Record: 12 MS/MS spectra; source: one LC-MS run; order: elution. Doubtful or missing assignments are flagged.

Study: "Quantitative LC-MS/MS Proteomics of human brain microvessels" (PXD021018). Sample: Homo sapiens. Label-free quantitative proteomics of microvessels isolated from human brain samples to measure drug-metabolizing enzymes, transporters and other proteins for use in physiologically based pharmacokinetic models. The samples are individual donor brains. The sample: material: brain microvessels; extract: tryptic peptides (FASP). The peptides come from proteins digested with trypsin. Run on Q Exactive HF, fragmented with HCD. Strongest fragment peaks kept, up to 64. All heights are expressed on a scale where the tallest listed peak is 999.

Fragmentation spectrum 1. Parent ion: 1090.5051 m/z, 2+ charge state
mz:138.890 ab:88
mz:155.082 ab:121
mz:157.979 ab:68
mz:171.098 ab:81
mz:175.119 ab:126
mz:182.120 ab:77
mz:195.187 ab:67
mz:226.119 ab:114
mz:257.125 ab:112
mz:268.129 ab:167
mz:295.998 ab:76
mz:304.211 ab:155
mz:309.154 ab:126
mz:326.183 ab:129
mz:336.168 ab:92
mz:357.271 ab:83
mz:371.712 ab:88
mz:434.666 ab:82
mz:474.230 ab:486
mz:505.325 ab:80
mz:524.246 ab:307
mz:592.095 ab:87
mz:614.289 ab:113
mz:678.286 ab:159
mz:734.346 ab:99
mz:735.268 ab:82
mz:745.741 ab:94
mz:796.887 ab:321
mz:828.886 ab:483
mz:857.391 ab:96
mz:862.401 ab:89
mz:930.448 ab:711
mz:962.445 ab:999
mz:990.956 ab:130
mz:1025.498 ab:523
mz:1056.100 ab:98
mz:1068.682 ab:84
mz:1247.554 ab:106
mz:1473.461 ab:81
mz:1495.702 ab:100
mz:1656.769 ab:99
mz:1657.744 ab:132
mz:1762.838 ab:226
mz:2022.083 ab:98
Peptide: GAAGPP[+15.9949]GPP[+15.9949]GAAGTP[+15.9949]GLQGM[+15.9949]P[+15.9949]GER
Chance of being right: 0.35
Peak assignments: 155.082 = int. GP; 175.119 = y1; 226.119 = int. AGP; 257.125 = b4; 268.129 = int. GPP[+15.9949]; 336.168 = b5-H2O; 474.230 = y4; 524.246 = b7; 614.289 = y6-CH4SO; 678.286 = y6; 734.346 = b9; 796.887 = y17-CH4SO++; 828.886 = y17++; 857.391 = y18++; 862.401 = b11; 930.448 = y20-CH4SO++; 962.445 = y20++; 990.956 = y21++; 1025.498 = y10-CH4SO; 1495.702 = y16-CH4SO; 1656.769 = y17; 1762.838 = y19-CH4SO

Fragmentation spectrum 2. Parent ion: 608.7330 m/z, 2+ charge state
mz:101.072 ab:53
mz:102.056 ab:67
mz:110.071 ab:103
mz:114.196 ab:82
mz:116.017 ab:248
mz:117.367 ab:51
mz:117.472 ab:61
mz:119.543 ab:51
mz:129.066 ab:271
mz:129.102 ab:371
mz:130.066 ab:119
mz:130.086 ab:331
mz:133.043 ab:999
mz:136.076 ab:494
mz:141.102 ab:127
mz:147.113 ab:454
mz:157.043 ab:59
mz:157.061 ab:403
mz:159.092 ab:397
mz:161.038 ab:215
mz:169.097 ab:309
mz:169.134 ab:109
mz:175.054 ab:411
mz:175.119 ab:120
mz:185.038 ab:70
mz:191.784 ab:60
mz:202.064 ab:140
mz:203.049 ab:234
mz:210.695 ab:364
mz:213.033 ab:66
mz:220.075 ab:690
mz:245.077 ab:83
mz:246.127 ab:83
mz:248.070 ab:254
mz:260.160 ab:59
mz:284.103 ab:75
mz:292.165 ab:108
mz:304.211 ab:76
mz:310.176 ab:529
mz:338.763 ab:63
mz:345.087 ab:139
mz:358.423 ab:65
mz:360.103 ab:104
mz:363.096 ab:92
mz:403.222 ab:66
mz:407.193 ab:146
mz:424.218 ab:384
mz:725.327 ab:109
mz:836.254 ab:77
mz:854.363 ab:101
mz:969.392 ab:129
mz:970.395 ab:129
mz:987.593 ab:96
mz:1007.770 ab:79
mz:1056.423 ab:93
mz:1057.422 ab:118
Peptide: C[+57.0215]SDEDWNYK
Chance of being right: 0.99
Peak assignments: 102.056 = immonium E; 129.102 = y1-H2O; 130.086 = y1-NH3; 133.043 = a1; 136.076 = immonium Y; 147.113 = y1; 159.092 = immonium W; 220.075 = a2; 245.077 = int. DE; 248.070 = b2; 292.165 = y2-H2O; 310.176 = y2; 345.087 = b3-H2O; 360.103 = int. DED; 363.096 = b3; 407.193 = y3-NH3; 424.218 = y3; 725.327 = y5; 854.363 = y6; 969.392 = y7; 970.395 = y7 M+1; 1056.423 = y8; 1057.422 = y8 M+1

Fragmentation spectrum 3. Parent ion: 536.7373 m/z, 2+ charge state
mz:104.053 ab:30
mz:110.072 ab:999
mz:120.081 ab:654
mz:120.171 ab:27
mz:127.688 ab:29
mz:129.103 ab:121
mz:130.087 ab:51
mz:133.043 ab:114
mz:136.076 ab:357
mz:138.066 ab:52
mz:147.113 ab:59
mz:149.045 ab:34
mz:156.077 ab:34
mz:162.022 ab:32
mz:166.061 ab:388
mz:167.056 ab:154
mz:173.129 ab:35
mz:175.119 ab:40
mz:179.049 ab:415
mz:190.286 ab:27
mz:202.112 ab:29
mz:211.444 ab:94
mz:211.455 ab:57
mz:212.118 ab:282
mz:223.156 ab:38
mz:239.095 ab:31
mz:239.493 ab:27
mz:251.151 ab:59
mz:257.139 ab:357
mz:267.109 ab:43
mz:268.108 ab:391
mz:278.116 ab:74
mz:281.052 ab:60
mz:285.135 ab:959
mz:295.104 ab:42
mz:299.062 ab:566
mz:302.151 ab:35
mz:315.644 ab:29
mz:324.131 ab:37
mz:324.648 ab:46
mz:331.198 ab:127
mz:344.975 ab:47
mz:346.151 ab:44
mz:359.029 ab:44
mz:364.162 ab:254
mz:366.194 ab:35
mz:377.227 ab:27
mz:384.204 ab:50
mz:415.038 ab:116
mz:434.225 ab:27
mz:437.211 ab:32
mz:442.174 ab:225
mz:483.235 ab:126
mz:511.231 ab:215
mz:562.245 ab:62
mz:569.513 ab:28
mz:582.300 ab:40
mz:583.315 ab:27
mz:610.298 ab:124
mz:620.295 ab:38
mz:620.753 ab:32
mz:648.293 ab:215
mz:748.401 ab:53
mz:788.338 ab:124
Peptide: FHPEHFVC[+57.0215]
Chance of being right: 0.98
Peak assignments: 110.072 = immonium H; 120.081 = immonium F; 133.043 = immonium C(cam); 179.049 = y1; 257.139 = a2; 267.109 = int. EH; 278.116 = y2; 285.135 = b2; 315.644 = b5-H2O++; 324.648 = b5++; 346.151 = y5++; 364.162 = int. HPE; 384.204 = int. HFV; 483.235 = a4; 511.231 = b4; 562.245 = y4; 610.298 = int. PEHFV; 620.295 = a5; 648.293 = b5; 788.338 = y6

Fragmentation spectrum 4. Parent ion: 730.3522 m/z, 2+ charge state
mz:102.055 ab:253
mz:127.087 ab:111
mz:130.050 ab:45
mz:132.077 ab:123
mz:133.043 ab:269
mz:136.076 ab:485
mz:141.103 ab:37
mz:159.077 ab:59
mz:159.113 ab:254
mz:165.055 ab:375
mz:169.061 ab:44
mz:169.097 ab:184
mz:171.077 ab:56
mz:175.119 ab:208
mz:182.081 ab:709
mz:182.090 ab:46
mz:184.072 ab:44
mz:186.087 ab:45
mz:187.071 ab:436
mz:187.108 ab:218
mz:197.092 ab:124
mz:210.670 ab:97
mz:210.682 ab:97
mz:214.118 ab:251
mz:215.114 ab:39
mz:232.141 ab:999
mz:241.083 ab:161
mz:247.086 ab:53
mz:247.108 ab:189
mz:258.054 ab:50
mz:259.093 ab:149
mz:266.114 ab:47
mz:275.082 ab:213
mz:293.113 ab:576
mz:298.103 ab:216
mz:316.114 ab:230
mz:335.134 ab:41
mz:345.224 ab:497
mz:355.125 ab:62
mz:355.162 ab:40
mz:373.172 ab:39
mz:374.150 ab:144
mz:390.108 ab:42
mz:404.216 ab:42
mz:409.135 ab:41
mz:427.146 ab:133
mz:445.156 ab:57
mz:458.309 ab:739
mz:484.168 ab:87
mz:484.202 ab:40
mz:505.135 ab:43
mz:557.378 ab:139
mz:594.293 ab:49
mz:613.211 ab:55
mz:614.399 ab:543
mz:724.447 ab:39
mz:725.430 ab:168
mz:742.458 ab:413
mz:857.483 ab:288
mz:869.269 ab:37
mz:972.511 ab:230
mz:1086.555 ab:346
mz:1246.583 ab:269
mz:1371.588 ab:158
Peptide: VNC[+57.0215]NDDQGVLLGR
Chance of being right: 0.99
Peak assignments: 133.043 = immonium C(cam); 175.119 = y1; 186.087 = int. QG; 197.092 = b2-NH3; 214.118 = b2; 215.114 = y2-NH3; 232.141 = y2; 247.086 = int. NC[+57.0215]-CO; 275.082 = int. NC[+57.0215]; 345.224 = y3; 374.150 = b3; 390.108 = int. C[+57.0215]ND; 458.309 = y4; 505.135 = int. C[+57.0215]NDD; 557.378 = y5; 614.399 = y6; 725.430 = y7-NH3; 742.458 = y7; 857.483 = y8; 972.511 = y9; 1086.555 = y10; 1246.583 = y11

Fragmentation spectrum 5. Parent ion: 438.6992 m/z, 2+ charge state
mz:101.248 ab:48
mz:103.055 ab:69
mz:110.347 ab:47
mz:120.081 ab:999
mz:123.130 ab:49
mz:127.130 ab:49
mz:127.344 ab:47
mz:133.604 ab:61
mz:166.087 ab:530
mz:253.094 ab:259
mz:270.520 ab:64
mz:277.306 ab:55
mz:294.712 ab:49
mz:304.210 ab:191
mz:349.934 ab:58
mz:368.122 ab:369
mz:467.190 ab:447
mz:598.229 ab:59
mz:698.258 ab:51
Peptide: DHDVMLF
Chance of being right: 0.99
Peak assignments: 120.081 = immonium F; 166.087 = y1; 253.094 = b2; 368.122 = b3; 467.190 = b4; 598.229 = b5

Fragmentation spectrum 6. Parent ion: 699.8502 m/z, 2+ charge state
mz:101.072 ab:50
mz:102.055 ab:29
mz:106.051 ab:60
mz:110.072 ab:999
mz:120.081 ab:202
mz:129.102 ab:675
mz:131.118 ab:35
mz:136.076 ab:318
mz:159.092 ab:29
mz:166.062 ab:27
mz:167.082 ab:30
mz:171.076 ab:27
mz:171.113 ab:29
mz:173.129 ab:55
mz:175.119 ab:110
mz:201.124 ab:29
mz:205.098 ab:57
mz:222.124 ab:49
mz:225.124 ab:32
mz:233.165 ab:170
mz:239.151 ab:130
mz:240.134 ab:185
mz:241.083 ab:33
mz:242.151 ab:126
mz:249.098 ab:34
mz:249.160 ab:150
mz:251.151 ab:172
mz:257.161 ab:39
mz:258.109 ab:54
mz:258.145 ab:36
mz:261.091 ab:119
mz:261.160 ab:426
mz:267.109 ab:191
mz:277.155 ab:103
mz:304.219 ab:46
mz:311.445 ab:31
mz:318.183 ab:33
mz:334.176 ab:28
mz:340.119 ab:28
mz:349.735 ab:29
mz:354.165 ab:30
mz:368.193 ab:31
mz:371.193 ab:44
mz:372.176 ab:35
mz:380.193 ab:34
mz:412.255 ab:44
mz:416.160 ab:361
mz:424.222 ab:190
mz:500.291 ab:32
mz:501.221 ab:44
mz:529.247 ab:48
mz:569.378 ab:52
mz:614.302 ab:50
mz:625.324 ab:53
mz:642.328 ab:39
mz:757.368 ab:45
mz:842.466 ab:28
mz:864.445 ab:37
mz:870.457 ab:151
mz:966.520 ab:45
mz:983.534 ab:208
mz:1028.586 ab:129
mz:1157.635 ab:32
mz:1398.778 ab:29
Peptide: KQELEEILHEM
Chance of being right: 0.99
Peak assignments: 101.072 = immonium Q; 102.055 = immonium E; 110.072 = immonium H; 239.151 = b2-H2O; 240.134 = b2-NH3; 257.161 = b2; 261.091 = y2-H2O; 354.165 = int. ELE-H2O; 368.193 = b3-H2O; 371.193 = int. QEL; 372.176 = int. ELE; 380.193 = int. LHE; 416.160 = y3; 501.221 = int. ELEE; 529.247 = y4; 625.324 = b10++; 642.328 = y5; 757.368 = b6; 842.466 = a7; 870.457 = b7; 966.520 = b8-NH3; 983.534 = b8

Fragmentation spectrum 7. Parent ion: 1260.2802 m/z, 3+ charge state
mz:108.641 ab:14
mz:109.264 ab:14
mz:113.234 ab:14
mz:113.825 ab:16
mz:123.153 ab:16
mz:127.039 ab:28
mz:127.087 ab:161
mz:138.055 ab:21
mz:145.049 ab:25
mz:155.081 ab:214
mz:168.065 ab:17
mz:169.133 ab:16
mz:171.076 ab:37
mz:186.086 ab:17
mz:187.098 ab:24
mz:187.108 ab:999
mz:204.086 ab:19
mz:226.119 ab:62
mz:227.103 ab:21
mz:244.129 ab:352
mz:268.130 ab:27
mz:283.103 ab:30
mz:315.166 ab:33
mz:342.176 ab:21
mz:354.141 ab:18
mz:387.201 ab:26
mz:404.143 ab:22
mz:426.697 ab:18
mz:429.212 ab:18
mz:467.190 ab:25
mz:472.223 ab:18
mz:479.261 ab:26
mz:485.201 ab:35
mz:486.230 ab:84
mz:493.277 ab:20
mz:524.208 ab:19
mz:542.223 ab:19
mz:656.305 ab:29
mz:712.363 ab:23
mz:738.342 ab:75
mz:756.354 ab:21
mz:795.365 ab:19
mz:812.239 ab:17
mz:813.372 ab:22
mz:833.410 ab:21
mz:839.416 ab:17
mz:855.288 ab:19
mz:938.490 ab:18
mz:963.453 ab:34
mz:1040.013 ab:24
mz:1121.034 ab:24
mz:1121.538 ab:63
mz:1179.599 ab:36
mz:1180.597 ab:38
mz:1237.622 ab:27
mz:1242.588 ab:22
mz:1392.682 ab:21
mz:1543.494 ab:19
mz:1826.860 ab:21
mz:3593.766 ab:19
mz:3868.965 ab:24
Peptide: not identified

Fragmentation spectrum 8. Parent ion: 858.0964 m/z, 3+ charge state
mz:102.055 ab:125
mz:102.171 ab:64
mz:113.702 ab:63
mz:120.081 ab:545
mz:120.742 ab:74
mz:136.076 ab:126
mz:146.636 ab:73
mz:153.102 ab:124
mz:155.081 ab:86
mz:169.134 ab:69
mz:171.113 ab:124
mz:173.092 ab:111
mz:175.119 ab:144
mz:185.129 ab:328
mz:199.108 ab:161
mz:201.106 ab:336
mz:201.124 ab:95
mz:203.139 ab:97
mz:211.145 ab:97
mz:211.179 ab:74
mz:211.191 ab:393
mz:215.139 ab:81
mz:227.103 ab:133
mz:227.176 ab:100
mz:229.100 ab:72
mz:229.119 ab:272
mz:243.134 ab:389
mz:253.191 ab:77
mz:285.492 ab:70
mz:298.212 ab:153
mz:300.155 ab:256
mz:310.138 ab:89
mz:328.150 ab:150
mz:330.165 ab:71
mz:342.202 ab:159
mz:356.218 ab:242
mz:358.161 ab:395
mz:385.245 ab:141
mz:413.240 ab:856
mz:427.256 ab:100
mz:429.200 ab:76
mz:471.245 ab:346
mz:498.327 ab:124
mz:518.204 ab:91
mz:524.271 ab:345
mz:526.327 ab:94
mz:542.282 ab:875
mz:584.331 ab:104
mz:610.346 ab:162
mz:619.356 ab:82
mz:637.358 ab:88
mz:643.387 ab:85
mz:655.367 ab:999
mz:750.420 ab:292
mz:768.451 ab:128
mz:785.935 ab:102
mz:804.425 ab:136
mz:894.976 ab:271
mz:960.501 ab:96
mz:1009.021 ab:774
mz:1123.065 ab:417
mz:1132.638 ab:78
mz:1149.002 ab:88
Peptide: TPEPMPMSMAPITGENIRPFISR
Chance of being right: 0.90
Peak assignments: 102.055 = immonium E; 120.081 = immonium F; 171.113 = a2; 175.119 = y1; 199.108 = b2; 300.155 = a3; 310.138 = b3-H2O; 328.150 = b3; 619.356 = y5; 750.420 = y13++; 785.935 = y14++; 894.976 = y16++; 960.501 = y17++; 1009.021 = y18++; 1123.065 = y20++

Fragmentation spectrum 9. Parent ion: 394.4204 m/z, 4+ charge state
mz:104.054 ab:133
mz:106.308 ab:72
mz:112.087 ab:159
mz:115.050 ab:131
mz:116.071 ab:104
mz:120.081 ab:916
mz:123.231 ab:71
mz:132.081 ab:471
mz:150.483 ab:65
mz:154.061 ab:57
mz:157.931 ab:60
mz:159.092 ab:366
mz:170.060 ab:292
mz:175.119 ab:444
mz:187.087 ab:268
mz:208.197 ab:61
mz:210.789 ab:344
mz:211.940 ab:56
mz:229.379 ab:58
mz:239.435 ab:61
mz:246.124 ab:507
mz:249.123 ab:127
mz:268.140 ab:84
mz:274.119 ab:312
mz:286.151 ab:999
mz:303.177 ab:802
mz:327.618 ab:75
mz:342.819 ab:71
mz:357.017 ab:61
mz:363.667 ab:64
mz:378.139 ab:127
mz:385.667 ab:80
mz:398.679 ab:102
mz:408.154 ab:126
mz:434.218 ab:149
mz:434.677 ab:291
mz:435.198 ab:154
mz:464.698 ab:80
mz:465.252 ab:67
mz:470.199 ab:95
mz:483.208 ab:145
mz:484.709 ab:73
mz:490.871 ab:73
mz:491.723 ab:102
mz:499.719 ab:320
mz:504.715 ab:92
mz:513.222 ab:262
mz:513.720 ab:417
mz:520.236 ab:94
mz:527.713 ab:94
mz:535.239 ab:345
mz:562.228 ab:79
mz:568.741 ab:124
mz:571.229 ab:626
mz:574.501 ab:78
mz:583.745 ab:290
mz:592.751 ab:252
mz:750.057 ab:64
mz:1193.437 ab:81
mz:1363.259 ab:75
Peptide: SWFEPLVEDMQR with a calcium ion in place of two protons (+37.947 Da); the site is not settled
Chance of being right: 0.90
Peak assignments: 104.054 = immonium M; 112.087 = immonium R-NH3; 120.081 = immonium F; 159.092 = immonium W; 175.119 = y1; 246.124 = a2; 274.119 = b2; 286.151 = y2-NH3; 303.177 = y2; 408.154 = y6++; 434.218 = y3; 464.698 = y7++; 504.715 = y8-NH3++; 513.222 = y8++; 568.741 = y9-H2O++

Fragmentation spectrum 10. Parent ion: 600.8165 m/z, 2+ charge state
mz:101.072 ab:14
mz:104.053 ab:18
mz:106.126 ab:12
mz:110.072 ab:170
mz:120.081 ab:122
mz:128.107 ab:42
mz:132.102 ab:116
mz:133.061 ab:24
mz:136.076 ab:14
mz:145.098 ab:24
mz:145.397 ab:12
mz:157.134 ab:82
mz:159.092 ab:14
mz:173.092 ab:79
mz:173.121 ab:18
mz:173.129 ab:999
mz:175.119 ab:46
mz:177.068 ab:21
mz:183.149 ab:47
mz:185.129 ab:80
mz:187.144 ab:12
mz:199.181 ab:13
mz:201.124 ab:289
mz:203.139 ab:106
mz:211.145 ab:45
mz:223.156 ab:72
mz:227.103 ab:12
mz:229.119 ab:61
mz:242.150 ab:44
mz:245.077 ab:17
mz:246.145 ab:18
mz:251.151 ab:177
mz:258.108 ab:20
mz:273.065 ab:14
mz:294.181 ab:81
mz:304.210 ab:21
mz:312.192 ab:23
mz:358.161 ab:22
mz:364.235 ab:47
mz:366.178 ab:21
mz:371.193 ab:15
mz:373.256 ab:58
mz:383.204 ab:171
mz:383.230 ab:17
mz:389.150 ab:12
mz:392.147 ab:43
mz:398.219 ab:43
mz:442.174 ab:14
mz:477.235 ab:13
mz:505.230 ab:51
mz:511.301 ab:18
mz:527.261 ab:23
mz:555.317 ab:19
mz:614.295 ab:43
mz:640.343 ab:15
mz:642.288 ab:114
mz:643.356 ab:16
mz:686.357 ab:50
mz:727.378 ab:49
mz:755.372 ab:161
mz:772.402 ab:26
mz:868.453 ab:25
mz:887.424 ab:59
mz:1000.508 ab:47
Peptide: SIIDEFLHIN
Chance of being right: 0.99
Peak assignments: 110.072 = immonium H; 120.081 = immonium F; 133.061 = y1; 173.129 = a2; 201.124 = b2; 223.156 = int. LH-CO; 229.119 = y2-NH3; 245.077 = int. DE; 246.145 = y2; 251.151 = int. LH; 358.161 = int. IDE; 364.235 = int. LHI; 366.178 = y3-NH3; 383.204 = y3; 392.147 = int. DEF; 398.219 = int. FLH; 505.230 = int. IDEF; 511.301 = int. FLHI; 527.261 = int. EFLH; 643.356 = y5; 755.372 = y6-NH3; 772.402 = y6; 887.424 = y7; 1000.508 = y8

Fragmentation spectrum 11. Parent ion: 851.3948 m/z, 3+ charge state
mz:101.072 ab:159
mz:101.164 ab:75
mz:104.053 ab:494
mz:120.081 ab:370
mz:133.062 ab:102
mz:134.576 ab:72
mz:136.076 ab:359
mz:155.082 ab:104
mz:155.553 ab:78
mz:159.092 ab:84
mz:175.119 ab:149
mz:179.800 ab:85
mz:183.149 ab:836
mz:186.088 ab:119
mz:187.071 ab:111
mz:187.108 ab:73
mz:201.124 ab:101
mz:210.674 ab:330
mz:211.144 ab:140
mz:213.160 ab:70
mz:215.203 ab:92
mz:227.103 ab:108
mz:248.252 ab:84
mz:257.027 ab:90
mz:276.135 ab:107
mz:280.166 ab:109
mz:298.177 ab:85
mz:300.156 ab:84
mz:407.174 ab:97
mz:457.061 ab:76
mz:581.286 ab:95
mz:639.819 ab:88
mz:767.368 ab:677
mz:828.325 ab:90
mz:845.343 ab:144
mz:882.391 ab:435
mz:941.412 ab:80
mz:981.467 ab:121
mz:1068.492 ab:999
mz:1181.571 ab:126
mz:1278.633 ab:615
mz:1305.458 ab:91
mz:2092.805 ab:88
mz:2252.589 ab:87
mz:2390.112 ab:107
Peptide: MEGLNGQDLMGQPISVDWC[+57.0215]FVR
Chance of being right: 0.90
Peak assignments: 101.072 = immonium Q; 104.053 = immonium M; 120.081 = immonium F; 159.092 = immonium W; 175.119 = y1; 183.149 = int. PI-CO; 186.088 = int. GQ; 187.071 = int. EG; 187.108 = int. SV; 201.124 = int. IS; 211.144 = int. PI; 280.166 = int. PIS-H2O; 298.177 = int. PIS; 300.156 = int. EGL; 407.174 = int. C[+57.0215]FV; 581.286 = y4; 639.819 = y10++; 767.368 = y5; 828.325 = b8-NH3; 845.343 = b8; 882.391 = y6; 941.412 = b9-NH3; 981.467 = y7; 1068.492 = y8; 1181.571 = y9; 1278.633 = y10

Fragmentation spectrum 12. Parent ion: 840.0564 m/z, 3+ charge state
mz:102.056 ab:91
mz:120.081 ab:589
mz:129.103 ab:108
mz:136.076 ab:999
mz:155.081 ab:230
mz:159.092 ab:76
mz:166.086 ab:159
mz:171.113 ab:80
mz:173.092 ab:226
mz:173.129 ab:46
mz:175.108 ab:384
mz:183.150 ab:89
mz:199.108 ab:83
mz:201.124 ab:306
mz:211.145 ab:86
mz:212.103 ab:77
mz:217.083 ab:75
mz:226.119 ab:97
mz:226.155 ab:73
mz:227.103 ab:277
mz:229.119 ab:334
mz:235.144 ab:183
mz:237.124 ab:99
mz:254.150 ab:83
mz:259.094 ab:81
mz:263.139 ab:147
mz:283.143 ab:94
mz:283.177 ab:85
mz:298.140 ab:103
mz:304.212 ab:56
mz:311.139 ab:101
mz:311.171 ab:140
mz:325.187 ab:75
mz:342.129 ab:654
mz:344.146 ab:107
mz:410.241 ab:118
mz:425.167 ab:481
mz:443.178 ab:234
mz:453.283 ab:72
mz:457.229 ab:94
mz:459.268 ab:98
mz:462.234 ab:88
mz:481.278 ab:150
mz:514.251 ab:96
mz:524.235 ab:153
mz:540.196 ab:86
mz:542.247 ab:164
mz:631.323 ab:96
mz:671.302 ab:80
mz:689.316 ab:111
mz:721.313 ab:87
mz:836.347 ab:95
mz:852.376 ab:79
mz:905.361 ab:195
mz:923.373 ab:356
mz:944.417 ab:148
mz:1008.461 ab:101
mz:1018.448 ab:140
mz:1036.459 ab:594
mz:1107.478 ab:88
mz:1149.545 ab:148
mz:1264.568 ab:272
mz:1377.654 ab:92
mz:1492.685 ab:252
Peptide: KGEFSGDDSLLDLDPEDTVFYVG
Chance of being right: 0.90
Peak assignments: 102.056 = immonium E; 120.081 = immonium F; 136.076 = immonium Y; 175.108 = y2; 298.140 = b3-NH3; 342.129 = int. DPE; 344.146 = int. DLD; 443.178 = int. PEDT; 457.229 = int. LDLD; 462.234 = b4; 542.247 = int. PEDTV; 689.316 = int. PEDTVF; 721.313 = b7; 836.347 = b8; 905.361 = b9-H2O; 923.373 = b9; 1008.461 = y9-H2O; 1018.448 = b10-H2O; 1036.459 = b10; 1149.545 = b11; 1264.568 = b12; 1377.654 = b13; 1492.685 = b14